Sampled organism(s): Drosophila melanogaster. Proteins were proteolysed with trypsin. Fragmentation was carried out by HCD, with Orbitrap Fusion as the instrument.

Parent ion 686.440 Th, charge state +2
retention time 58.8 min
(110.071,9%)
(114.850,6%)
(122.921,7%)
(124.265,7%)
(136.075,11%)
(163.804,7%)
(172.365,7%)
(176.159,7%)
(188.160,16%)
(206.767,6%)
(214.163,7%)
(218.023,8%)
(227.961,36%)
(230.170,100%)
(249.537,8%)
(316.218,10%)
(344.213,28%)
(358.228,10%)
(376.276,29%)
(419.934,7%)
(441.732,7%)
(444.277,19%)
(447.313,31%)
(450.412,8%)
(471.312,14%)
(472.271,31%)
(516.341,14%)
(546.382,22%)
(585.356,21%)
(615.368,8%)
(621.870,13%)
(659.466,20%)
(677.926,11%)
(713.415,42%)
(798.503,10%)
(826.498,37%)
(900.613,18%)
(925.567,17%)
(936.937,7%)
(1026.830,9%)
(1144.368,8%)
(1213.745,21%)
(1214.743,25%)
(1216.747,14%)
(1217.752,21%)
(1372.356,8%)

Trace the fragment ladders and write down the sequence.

A neutral mass of 1370.865 Da follows from the precursor at m/z 686.440 with charge 2+.

y series, C-terminal end first, starting from the mass of water plus a proton (19.018):
y1 376.276: +357.258 = K(+229.16)
y2 447.313: +71.037 = A
y3 546.382: +99.069 = V
y4 659.466: +113.084 = L/I
y6 900.613: +241.147 = a gap that fits L/I + Q (order open)
Step from the final y ion to the whole peptide (MH+): 471.26 = a gap that fits N + Q, after taking off the terminal +229.16 (order open)

Take a proton (1.007) as the start and read the b series from the N-terminus:
b1 344.213: +343.206 = N with the terminal +229.16
b2 472.271: +128.058 = Q
b3 585.356: +113.085 = L/I
b4 713.415: +128.059 = Q
b5 826.498: +113.083 = L/I
b6 925.567: +99.069 = V
Last b ion to MH+ minus water: 428.30 = a gap that fits A + K(+229.16) (order open)

Matched to [TMT6plex]-NQLQLVAK[TMT6plex], 1370.865 Da calc. The masses do not tell L from I, so that choice is not read from the ladders.

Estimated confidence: 99%
Marked peaks: 230.170 intact tag; 316.218 a1; 344.213 b1; 376.276 y1; 444.277 a2; 447.313 y2; 472.271 b2; 546.382 y3; 585.356 b3; 659.466 y4; 677.926 precursor-NH3++; 713.415 b4; 798.503 a5; 826.498 b5; 900.613 y6; 925.567 b6